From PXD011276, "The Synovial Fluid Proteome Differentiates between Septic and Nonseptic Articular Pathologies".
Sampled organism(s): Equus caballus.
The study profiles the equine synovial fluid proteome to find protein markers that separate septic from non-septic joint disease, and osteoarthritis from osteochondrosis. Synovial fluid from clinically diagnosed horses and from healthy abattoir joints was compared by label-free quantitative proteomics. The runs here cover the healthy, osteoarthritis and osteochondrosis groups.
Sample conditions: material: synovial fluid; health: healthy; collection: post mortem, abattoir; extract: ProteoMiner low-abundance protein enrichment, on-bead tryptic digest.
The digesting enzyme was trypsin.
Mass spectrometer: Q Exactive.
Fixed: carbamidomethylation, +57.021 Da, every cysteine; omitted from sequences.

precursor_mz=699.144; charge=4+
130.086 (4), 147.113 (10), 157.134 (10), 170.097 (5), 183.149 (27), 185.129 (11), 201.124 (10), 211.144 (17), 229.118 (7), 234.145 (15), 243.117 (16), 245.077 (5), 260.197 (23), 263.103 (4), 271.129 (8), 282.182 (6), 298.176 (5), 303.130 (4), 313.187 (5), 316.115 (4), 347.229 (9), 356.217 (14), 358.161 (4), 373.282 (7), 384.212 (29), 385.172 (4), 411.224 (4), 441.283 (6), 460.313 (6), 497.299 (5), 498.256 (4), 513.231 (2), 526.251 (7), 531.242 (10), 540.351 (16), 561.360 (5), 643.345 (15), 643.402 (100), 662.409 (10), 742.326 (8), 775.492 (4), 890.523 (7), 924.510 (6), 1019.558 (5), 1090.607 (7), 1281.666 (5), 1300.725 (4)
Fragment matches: 147.113 (y1 +K), 234.145 (y2 +S), 347.229 (y3 +L), 460.313 (y4 +I), 561.360 (y5 +T), 662.409 (y6 +T), 775.492 (y7 +I), 890.523 (y8 +D), 1019.558 (y9 +E), 1090.607 (y10 +A), 1300.725 (y12 +PL), 185.129 (b2 +LA), 313.187 (b3 +Q), 441.283 (b4 +K), 540.351 (b5 +V), 924.510 (b9), 1281.666 (b12 +LED), 130.086 (y1-NH3), 157.134 (a2), 282.182 (internal PLA), 298.176 (internal VPT), 316.115 (internal AED), 358.161 (internal DLE), 385.172 (internal PTAD), 411.224 (internal PLAE), 498.256 (internal PTADL), 526.251 (internal PLAED)
Best match: LAQKVPTADLEDVLPLAEDITTILSK (0.99)
Modified residues: none
Intensity explained: 37%
Bonds covered: 17 of 25
Protein match: Vitamin D-binding protein (GC, F6T0P6)
Species: Equus caballus